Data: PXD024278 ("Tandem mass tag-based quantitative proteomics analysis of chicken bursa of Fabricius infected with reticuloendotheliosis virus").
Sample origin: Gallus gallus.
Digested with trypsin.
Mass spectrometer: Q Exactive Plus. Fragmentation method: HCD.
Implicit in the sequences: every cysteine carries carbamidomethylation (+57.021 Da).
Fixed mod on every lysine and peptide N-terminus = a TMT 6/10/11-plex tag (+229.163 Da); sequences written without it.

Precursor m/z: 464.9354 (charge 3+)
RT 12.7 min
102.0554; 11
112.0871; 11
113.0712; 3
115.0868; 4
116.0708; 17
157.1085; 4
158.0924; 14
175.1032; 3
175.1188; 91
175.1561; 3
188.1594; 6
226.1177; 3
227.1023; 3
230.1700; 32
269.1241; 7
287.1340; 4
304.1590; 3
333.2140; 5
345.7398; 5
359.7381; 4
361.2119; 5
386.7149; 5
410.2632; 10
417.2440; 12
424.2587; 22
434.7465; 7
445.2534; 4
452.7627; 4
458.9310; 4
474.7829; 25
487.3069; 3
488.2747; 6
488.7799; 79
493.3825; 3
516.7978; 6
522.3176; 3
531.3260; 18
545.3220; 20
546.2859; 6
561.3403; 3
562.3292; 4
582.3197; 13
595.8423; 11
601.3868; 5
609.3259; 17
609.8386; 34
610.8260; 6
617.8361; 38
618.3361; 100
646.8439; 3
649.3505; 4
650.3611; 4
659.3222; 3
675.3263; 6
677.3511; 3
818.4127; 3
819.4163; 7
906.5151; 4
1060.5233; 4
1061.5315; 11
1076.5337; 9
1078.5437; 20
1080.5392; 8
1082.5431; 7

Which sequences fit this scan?
MKEEIER
Assignment confidence: 99%
Other contenders: none

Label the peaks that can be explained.
102.0554 [imm(E)], 112.0871 [imm(R-NH3)], 157.1085 [y1-H2O], 158.0924 [y1-NH3], 175.1188 [y1], 230.1700 [cleaved tag], 287.1340 [y2-NH3], 304.1590 [y2], 333.2140 [a1], 359.7381 [b2++], 361.2119 [b1], 417.2440 [y3], 424.2587 [b3++], 458.9310 [parent-H2O+++], 488.7799 [b4++], 516.7978 [y6++], 545.3220 [b5++], 546.2859 [y4], 609.8386 [b6++], 675.3263 [y5]

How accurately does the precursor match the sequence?
The calculated m/z comes out at 464.9356, for an error of -0.3 ppm.

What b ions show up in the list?
b1, b2, b3, b4, b5 and b6.

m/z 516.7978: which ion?
For m/z 516.7978, the assignment is y6++: the last 6 residues (KEEIER), charge 2+.